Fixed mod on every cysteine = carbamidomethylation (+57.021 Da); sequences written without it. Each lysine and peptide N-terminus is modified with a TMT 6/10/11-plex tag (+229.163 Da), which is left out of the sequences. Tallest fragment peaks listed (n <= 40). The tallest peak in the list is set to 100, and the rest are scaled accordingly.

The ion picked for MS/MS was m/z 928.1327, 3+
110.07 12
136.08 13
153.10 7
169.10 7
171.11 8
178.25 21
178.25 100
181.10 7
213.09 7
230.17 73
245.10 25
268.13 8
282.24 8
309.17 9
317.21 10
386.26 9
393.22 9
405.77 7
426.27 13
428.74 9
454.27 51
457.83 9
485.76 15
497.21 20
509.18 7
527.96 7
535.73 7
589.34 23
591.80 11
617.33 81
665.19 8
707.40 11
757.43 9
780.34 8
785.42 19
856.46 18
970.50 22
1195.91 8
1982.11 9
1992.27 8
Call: SHYPAANPDVYDAKPNSPM(+15.99)SF (80%); or SHYPAANPDVYDAKPNSP(+15.99)MSF (10%)
These differ only in where the modification sits.
Source protein: Fumarate reductase/succinate dehydrogenase flavoprotein domain protein (Dhaf_2507, B8FUC1)
Protein positions: 189-209
Observed mass: 2781.376 Da
What each peak is under the best match: 110.07 is imm H; 136.08 is imm Y; 169.10 is internal PA; 213.09 is internal PD; 230.17 is tag ion; 245.10 is internal PM(+15.99); 309.17 is b3++; 317.21 is b1; 393.22 is b5++; 426.27 is a2; 428.74 is b6++; 454.27 is b2; 485.76 is b7++; 497.21 is y4; 589.34 is a3; 591.80 is b9++; 617.33 is b3; 707.40 is internal YDAK; 757.43 is a5; 785.42 is b5; 856.46 is b6; 970.50 is b7

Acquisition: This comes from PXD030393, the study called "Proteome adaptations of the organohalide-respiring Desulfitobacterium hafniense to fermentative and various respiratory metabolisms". Organism: Desulfitobacterium hafniense DCB-2. Recorded for this sample: strain: DCB-2; material: cells; extract: OFF-Gel peptide fraction; fraction: 04. Digest: trypsin. Instrument: Orbitrap Fusion Lumos, HCD.